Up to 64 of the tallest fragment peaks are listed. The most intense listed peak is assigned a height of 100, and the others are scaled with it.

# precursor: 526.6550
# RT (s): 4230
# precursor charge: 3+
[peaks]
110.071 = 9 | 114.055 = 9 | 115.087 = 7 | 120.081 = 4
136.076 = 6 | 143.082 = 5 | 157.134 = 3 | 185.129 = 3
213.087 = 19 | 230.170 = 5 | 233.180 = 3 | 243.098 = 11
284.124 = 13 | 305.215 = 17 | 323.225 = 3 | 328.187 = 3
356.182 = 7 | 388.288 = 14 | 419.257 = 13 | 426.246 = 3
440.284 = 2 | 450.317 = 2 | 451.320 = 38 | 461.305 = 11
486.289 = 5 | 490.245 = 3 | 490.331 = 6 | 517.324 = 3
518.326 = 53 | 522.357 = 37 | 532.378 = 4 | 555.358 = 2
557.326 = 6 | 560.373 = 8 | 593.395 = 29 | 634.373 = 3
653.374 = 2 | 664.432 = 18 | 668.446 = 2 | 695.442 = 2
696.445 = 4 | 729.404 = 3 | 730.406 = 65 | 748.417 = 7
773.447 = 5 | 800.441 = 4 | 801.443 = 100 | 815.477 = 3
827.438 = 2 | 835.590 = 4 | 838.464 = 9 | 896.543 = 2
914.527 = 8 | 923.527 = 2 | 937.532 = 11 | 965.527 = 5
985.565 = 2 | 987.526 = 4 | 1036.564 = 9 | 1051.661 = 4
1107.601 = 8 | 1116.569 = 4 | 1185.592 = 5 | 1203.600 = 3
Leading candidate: (tmtpro)-NVPDALAAAK(tmtpro)
How sure: 0.99
PTMs: a TMTpro tag on the N-terminus and a TMTpro tag on K10
Formula: C58[13C]14H122N14[15N]4O20
Error: -0.1 ppm
Intensity explained: 66%
Bond coverage: 8 of 9
Neutral mass: 1576.943 Da
Residues the ladder does not order: P3-D4
Matched peaks: AA-CO internal (115.09), AA internal (143.08), AL-CO internal (157.13), AL internal (185.13), PD internal (213.09), PDA internal (284.12), tag ion (305.22), b1+ (419.26), y1+ (451.32), a2+ (490.33), b2+ (518.33), y2+ (522.36), y3+ (593.40), y4+ (664.43), b4+ (730.41), a5+ (773.45), b5+ (801.44), b6+ (914.53), b7+ (985.57)

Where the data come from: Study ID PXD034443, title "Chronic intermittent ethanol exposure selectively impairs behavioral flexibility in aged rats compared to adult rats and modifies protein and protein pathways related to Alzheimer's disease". Taxonomy: Rattus norvegicus. The sample: material: hippocampus; time: young adult (8 weeks old at start); tmt mix: ethanol gavage and water gavage rats; fraction: 5. The protease here was trypsin. Instrument of acquisition: Q Exactive HF.